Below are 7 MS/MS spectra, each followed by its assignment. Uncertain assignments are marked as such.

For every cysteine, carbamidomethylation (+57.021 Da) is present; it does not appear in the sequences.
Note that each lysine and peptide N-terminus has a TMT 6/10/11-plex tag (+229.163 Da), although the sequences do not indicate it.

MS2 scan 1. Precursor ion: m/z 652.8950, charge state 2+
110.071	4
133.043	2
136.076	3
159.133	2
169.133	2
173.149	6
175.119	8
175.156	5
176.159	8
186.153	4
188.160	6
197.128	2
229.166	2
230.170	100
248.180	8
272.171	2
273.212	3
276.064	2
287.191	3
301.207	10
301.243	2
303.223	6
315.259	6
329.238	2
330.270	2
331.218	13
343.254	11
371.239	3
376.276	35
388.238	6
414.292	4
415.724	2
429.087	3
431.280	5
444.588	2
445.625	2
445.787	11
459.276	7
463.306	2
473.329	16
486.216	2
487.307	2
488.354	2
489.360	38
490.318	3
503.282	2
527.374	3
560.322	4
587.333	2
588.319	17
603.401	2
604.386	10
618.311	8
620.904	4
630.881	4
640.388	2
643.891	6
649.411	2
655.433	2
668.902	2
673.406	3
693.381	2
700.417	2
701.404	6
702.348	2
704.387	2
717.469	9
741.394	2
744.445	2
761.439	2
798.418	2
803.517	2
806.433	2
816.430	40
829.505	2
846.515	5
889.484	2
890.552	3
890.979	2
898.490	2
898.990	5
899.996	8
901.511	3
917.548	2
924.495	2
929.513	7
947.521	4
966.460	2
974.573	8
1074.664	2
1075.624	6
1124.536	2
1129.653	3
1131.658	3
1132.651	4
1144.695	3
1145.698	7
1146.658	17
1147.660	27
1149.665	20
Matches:
1. TGAELDIK (0.99)
Molecular formula: C52[13C]8H103N11[15N]2O18
Monoisotopic mass: 1303.7753 Da
Precursor error: +0.1 ppm
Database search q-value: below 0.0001
Marked peaks: 230.170: tag ion; 303.223: a1; 331.218: b1; 376.276: y1; 388.238: b2; 431.280: a3; 459.276: b3; 489.360: y2; 560.322: a4; 588.319: b4; 604.386: y3; 643.891: prec-H2O^2+; 673.406: a5; 701.404: b5; 717.469: y4; 798.418: b6-H2O; 816.430: b6; 846.515: y5; 917.548: y6; 929.513: b7; 974.573: y7

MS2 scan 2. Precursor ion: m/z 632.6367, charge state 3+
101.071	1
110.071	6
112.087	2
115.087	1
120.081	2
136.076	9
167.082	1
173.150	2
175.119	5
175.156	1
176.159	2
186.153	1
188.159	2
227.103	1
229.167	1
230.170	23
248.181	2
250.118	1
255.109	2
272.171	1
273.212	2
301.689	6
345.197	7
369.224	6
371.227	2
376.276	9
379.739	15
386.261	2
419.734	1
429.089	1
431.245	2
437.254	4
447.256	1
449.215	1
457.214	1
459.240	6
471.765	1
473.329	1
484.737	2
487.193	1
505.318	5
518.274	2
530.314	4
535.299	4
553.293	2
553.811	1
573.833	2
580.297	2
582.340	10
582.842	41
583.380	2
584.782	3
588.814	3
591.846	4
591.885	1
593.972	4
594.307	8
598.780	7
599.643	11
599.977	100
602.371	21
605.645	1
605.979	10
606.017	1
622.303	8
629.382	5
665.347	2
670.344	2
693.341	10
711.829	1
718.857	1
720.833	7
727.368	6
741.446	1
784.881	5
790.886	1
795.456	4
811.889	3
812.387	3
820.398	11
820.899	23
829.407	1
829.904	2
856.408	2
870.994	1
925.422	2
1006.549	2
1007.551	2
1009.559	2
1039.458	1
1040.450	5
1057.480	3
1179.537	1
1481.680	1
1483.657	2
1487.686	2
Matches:
1. DNYAYS[Phospho]DRPEK (0.99)
Molecular formula: C74[13C]8H125N18[15N]2O29P
Monoisotopic mass: 1894.8868 Da
Precursor error: +0.8 ppm
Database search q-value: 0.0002
Marked peaks: 112.087: imm(R-NH3); 136.076: imm(Y); 227.103: int PE; 230.170: tag ion; 301.689: y3^2+; 345.197: b1; 371.227: y4-NH3^2+; 376.276: y1; 379.739: y4^2+; 431.245: a2; 437.254: y5^2+; 459.240: b2; 471.765: y6-H3PO4^2+; 505.318: y2; 553.293: y7-H3PO4^2+; 588.814: y8-H3PO4^2+; 594.307: a3; 598.780: b8-H3PO4^2+; 599.977: prec-H3PO4^3+; 602.371: y3; 622.303: b3; 665.347: a4; 670.344: y9-H3PO4^2+; 693.341: b4; 711.829: b10-H3PO4^2+; 727.368: y10-H3PO4^2+; 741.446: y4-NH3; 856.408: b5; 925.422: b6-H3PO4; 1040.450: b7-H3PO4

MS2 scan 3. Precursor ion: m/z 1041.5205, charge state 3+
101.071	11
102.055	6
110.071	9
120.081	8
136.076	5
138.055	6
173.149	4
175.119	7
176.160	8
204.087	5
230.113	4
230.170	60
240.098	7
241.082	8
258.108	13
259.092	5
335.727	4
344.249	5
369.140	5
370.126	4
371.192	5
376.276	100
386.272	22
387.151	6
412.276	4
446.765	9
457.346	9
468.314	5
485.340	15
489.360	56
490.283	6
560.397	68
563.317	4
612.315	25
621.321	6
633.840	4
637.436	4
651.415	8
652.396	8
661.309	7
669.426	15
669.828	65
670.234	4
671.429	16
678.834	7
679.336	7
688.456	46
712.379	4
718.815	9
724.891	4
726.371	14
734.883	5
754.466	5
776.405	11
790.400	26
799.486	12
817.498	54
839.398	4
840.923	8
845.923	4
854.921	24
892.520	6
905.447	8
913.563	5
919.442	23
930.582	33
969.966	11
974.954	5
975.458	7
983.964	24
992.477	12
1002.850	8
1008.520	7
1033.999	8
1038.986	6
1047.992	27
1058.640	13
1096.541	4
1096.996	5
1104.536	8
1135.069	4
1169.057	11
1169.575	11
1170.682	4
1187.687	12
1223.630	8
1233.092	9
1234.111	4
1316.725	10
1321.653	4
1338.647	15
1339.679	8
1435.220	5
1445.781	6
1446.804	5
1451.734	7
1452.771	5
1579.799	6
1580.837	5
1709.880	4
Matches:
1. RVPSPGS[Phospho]SEDDLQEEEQLEQAIK (0.90)
2. RVPSPGSS[Phospho]EDDLQEEEQLEQAIK (0.10)
The fragments leave the site open.
Molecular formula: C123[13C]8H215N32[15N]2O51P
Monoisotopic mass: 3121.5222 Da
Precursor error: +5.6 ppm
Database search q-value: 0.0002
Marked peaks (first sequence): 101.071: imm(Q); 102.055: imm(E); 230.113: int QE-CO; 230.170: tag ion; 240.098: int QE-H2O; 241.082: int EE-H2O; 258.108: int QE; 259.092: int EE; 369.140: int QEE-H2O; 371.192: int LQE; 376.276: y1; 386.272: b1; 387.151: int QEE; 446.765: b7-H3PO4^2+; 457.346: a2; 468.314: b2-NH3; 485.340: b2; 489.360: y2; 490.283: b8-H3PO4^2+; 560.397: y3; 612.315: b10-H3PO4^2+; 651.415: b4-H2O; 652.396: b4-NH3; 661.309: b10^2+; 669.426: b4; 669.828: b11-H3PO4^2+; 671.429: y4-NH3; 688.456: y4; 718.815: b11^2+; 726.371: b12-H3PO4^2+; 790.400: b13-H3PO4^2+; 799.486: y5-H2O; 817.498: y5; 854.921: b14-H3PO4^2+; 892.520: b7-H3PO4; 913.563: y6-NH3; 919.442: b15-H3PO4^2+; 930.582: y6; 983.964: b16-H3PO4^2+; 1047.992: b17-H3PO4^2+; 1058.640: y7; 1104.536: b18-H3PO4^2+; 1169.057: b19-H3PO4^2+; 1187.687: y8; 1223.630: b10-H3PO4; 1233.092: b20-H3PO4^2+; 1316.725: y9; 1338.647: b11-H3PO4; 1445.781: y10; 1451.734: b12-H3PO4; 1579.799: b13-H3PO4

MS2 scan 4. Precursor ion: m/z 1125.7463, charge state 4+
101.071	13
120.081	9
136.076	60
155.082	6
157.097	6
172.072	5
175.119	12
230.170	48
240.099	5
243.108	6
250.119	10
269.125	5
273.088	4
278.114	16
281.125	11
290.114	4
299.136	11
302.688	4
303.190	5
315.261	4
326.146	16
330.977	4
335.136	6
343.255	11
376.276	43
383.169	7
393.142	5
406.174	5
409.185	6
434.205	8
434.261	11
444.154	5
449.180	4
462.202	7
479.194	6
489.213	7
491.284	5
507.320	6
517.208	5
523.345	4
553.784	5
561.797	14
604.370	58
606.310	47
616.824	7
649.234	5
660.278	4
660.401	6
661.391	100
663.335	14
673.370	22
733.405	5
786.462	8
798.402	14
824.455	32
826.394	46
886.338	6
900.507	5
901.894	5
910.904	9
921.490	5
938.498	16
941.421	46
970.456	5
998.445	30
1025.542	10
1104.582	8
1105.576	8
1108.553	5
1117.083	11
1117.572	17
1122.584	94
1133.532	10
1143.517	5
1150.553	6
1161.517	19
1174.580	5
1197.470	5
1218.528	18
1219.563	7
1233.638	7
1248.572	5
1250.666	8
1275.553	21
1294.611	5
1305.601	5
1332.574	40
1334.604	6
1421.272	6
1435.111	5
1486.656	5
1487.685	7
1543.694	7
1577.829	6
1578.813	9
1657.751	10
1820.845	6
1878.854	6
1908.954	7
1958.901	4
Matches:
1. GFGDGYNGYGGGPGGNYGSGNYNDFGNYNQQPSNYGPMK (0.90)
Molecular formula: C192[13C]8H273N51[15N]2O65S
Monoisotopic mass: 4498.9616 Da
Precursor error: -1.2 ppm
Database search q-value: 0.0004
Marked peaks: 101.071: imm(Q); 120.081: imm(F); 136.076: imm(Y); 155.082: int GP; 172.072: int NG; 230.170: tag ion; 243.108: int NQ; 250.119: int YN-CO; 269.125: int GGGP; 278.114: int YN; 281.125: int PSN-H2O; 299.136: int PSN; 302.688: y3^2+; 326.146: int PGGN; 335.136: int GYN; 376.276: y1; 393.142: int YND; 406.174: int YNQ; 434.261: b2; 449.180: int GNYN; 462.202: int PSNY; 489.213: int PGGNY; 491.284: b3; 507.320: y2; 561.797: y8^2+; 604.370: y3; 606.310: b4; 616.824: y9-H2O^2+; 661.391: y4; 663.335: b5; 798.402: a6; 824.455: y5; 826.394: b6; 938.498: y6; 1104.582: y8-H2O; 1105.576: y8-H2O iso1; 1122.584: y8

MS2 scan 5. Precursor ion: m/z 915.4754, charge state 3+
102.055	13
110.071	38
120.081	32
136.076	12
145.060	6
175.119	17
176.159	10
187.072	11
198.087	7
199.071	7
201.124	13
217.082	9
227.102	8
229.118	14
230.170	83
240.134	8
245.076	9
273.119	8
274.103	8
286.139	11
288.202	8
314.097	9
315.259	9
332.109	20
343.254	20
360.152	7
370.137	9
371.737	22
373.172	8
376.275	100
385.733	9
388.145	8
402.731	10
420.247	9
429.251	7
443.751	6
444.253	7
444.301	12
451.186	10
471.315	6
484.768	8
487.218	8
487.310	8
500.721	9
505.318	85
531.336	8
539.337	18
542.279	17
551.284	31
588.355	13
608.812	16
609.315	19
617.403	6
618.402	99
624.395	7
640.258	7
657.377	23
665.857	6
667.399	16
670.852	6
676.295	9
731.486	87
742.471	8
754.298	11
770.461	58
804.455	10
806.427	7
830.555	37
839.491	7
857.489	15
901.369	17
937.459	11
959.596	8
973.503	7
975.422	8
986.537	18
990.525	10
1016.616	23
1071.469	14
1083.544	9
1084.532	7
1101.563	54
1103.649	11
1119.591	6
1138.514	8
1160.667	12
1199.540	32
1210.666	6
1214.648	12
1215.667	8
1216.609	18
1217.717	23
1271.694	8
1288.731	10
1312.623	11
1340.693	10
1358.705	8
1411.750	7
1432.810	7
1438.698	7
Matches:
1. LTSGS[Phospho]LSEDLGSAGGSGEVILEK (0.98)
Molecular formula: C108[13C]8H197N26[15N]2O45P
Monoisotopic mass: 2743.3934 Da
Precursor error: +4.0 ppm
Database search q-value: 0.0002
Marked peaks: 102.055: imm(E); 145.060: int SG; 187.072: int GE; 199.071: int SE-H2O; 201.124: int LS; 217.082: int SE; 229.118: int DL; 230.170: tag ion; 245.076: int ED; 273.119: int GSAG; 274.103: int SGE; 286.139: int DLG; 314.097: int SED-H2O; 315.259: a1; 332.109: int SED; 343.254: b1; 373.172: int DLGS; 376.275: y1; 444.301: b2; 487.310: y2-H2O; 505.318: y2; 531.336: b3; 588.355: b4; 618.402: y3; 657.377: b5-H3PO4; 731.486: y4; 770.461: b6-H3PO4; 830.555: y5; 857.489: b7-H3PO4; 937.459: b7-H2O; 959.596: y6; 986.537: b8-H3PO4; 1016.616: y7; 1101.563: b9-H3PO4; 1103.649: y8; 1160.667: y9; 1199.540: b9; 1214.648: b10-H3PO4; 1271.694: y11-NH3; 1288.731: y11; 1312.623: b10; 1358.705: b12-H3PO4

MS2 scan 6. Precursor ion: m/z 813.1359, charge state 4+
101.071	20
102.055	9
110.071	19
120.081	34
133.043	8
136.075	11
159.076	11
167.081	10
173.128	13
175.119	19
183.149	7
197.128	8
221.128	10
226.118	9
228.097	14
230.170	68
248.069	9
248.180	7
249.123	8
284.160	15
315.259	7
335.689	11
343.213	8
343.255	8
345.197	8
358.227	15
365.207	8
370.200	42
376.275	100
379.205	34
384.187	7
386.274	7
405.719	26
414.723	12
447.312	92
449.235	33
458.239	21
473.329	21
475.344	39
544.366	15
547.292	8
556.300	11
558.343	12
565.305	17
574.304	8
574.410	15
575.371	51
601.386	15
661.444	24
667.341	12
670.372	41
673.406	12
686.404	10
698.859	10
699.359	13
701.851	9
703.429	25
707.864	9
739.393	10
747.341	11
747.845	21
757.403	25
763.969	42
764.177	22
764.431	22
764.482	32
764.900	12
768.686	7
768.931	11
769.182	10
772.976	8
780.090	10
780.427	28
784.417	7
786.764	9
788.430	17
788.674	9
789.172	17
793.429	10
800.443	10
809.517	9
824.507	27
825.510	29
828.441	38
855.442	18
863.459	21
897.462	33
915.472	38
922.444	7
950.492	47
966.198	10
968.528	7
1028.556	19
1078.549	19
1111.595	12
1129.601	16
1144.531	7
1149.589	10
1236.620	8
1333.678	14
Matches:
1. QSPQSASLTFGEGTES[Phospho]PSAQSCQQAK (0.95)
Molecular formula: C126[13C]8H216N35[15N]2O52PS
Monoisotopic mass: 3248.5062 Da
Precursor error: +2.5 ppm
Marked peaks: 101.071: imm(Q); 102.055: imm(E); 120.081: imm(F); 133.043: imm(C(cam)); 230.170: tag ion; 358.227: b1; 376.275: y1; 384.187: int PQSA; 447.312: y2; 558.343: y3-NH3; 575.371: y3; 667.341: y10^2+; 670.372: b4; 686.404: y4-NH3; 701.851: y11-H3PO4^2+; 703.429: y4; 739.393: b5-H2O; 757.403: b5; 800.443: a6; 828.441: b6; 863.459: y5; 897.462: b7-H2O; 915.472: b7; 950.492: y6; 1028.556: b8; 1078.549: y7; 1111.595: b9-H2O; 1129.601: b9; 1149.589: y8; 1236.620: y9

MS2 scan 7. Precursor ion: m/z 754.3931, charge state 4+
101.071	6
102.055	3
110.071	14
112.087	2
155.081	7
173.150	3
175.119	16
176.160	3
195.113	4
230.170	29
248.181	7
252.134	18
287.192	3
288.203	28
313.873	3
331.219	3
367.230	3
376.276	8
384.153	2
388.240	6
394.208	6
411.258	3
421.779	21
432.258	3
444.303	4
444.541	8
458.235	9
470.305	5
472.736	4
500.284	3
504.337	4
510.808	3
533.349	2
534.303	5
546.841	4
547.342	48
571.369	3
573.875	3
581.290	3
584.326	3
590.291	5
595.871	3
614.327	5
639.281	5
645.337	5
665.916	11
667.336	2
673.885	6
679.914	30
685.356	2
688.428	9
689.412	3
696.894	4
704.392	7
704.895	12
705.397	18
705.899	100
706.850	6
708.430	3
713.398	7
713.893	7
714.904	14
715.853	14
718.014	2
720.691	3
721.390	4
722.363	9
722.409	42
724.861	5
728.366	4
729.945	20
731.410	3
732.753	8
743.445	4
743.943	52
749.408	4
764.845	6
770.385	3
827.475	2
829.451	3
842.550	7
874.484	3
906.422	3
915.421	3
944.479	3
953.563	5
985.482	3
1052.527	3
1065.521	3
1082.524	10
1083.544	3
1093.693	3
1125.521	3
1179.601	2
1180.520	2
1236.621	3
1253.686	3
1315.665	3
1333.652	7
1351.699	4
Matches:
1. GTPKPPGPPAQPPGPPNTS[Phospho]SNPDLR (0.50)
2. GTPKPPGPPAQPPGPPNTSS[Phospho]NPDLR (0.40)
3. GTPKPPGPPAQPPGPPNT[Phospho]SSNPDLR (0.10)
The fragments leave the site open.
Marked peaks (first sequence): 101.071: imm(Q); 112.087: imm(R-NH3); 175.119: y1; 230.170: tag ion; 252.134: int PPG; 287.192: b1; 288.203: y2; 388.240: b2; 394.208: int PPAQ; 421.779: b4^2+; 470.305: b5^2+; 500.284: y4; 547.342: b7^2+; 590.291: y11-H3PO4^2+; 595.871: b8^2+; 614.327: y5; 639.281: y11^2+; 667.336: y13-H3PO4^2+; 679.914: b10^2+; 715.853: y14-H3PO4^2+; 743.943: b11^2+; 764.845: y14^2+; 770.385: y7-H3PO4; 842.550: b4; 985.482: y9-H3PO4; 1082.524: y10-H3PO4; 1093.693: b7; 1333.652: y13-H3PO4

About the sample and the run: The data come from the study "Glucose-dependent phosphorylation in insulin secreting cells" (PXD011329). The sample analysed here came from Rattus norvegicus. Proteins were proteolysed with trypsin. Run on LTQ Orbitrap Elite.